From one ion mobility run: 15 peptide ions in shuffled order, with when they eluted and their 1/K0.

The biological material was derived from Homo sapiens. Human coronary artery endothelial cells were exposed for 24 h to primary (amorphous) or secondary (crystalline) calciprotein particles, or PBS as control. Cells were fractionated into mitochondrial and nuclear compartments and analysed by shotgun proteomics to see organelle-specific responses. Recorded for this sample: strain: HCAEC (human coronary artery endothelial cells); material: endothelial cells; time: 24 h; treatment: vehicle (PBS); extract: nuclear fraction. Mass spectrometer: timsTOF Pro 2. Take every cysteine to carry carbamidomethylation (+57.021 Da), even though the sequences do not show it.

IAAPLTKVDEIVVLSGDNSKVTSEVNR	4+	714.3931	39.0	0.954
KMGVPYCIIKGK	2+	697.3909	18.3	0.990
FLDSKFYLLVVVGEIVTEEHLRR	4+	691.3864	52.0	0.910
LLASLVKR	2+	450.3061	15.9	0.837
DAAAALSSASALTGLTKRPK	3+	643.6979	30.9	0.908
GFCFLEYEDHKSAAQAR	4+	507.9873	23.9	0.812
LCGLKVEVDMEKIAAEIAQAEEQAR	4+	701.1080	50.0	0.951
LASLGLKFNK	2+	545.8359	22.9	0.914
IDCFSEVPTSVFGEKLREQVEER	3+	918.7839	40.0	1.037
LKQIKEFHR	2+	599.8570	8.1	0.938
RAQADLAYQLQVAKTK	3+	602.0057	17.7	0.897
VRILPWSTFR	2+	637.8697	34.6	0.961
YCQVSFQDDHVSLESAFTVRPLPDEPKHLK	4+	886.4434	36.3	1.041
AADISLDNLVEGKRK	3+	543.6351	23.6	0.819
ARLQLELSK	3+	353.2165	17.0	0.729